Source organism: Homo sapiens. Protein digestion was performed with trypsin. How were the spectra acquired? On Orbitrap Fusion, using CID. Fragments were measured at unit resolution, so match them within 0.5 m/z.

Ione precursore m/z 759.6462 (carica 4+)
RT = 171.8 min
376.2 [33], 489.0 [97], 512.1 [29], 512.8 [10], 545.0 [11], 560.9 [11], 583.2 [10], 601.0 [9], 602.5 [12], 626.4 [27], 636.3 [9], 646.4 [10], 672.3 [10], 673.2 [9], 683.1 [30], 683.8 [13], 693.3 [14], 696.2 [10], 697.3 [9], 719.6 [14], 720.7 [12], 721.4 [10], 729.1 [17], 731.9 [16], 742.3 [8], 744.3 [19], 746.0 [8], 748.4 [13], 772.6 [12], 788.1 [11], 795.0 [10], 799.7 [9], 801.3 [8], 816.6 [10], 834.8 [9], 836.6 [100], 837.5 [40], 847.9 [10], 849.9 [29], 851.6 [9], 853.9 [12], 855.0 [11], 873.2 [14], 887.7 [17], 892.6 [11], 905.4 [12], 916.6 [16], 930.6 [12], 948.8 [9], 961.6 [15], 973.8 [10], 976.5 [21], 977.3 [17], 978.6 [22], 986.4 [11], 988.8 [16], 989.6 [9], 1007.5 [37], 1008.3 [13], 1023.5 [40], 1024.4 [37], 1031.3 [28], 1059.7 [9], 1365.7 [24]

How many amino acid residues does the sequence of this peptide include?
Length: 23 residues.

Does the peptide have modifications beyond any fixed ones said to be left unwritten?
Yes (a TMT 6/10/11-plex tag on the N-terminus, carbamidomethylation on C3, oxidation on M21 and a TMT 6/10/11-plex tag on K23).

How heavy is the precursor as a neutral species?
From (m/z − 1.00728) × 4 we get 3034.556 Da.

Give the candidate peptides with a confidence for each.
(tmt)-VYC(cam)ENQPMLPIGLSDIPGEAM(ox)VK(tmt)
Estimated confidence: 0.99

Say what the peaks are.
376.2  y1
693.3  y4
976.5  y7
489.0  y7(2+)
646.4  y10(2+)
836.6  y14(2+)
1007.5  y17(2+)
1023.5  b6
683.1  b9(2+)
816.6  b12(2+)
873.2  b13(2+)
916.6  b14(2+)
788.1  y13(2+) or b11(2+)

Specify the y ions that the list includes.
y1, y4, y7, y10, y14 and y17.

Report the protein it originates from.
Casein kinase II subunit beta (CSNK2B, P67870), residues 112 to 134.